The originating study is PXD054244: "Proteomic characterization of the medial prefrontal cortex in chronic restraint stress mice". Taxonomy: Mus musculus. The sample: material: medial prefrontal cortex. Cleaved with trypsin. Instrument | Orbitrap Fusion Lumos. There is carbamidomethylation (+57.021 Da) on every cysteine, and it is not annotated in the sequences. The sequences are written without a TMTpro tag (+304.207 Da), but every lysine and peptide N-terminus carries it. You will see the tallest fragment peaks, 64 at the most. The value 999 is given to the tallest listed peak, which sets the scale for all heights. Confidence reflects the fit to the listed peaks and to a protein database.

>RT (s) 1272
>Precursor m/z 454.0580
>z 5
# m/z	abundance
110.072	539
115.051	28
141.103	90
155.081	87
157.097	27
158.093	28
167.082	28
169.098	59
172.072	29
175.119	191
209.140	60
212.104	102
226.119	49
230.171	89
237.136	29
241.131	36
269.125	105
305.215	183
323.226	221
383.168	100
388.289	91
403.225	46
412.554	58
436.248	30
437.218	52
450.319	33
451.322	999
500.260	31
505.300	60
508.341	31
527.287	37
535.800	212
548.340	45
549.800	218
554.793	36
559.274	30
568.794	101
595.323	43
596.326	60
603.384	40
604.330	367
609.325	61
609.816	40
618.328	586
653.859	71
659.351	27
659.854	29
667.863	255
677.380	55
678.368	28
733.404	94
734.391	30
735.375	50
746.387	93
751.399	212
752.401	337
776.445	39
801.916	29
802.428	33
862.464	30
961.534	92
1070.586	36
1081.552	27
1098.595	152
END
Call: VGSLDNAHHVPGGGNVK
Match probability: 0.99
PTMs: only the fixed ones | Molecular formula: C86[13C]14H162N26[15N]4O29 | Theoretical neutral mass: 2265.2475 Da | Precursor mass error: +2.7 ppm | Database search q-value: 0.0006 | Protein match: Microtubule-associated protein 2 (Map2, P20357) | Residues: 1741-1757
Fragment annotation:
y1: 451.32
b3: 548.34
b5: 776.45
b7: 961.53
b8: 1098.60
b8^2+: 549.80
b9^2+: 618.33
b9^3+: 412.55
b10^2+: 667.86
b14^2+: 801.92
b8-NH3: 1081.55
b9-H2O^2+: 609.33
b9-NH3^2+: 609.82
b10-NH3^2+: 659.35
int(GG): 115.05
int(PG): 155.08
int(GN): 172.07
int(HV-CO): 209.14
int(PGG): 212.10
int(HV): 237.14
int(PGGG): 269.13
int(PGGGN): 383.17
imm(H): 110.07
intact tag: 305.22
b10-NH3^2+ 13C: 659.85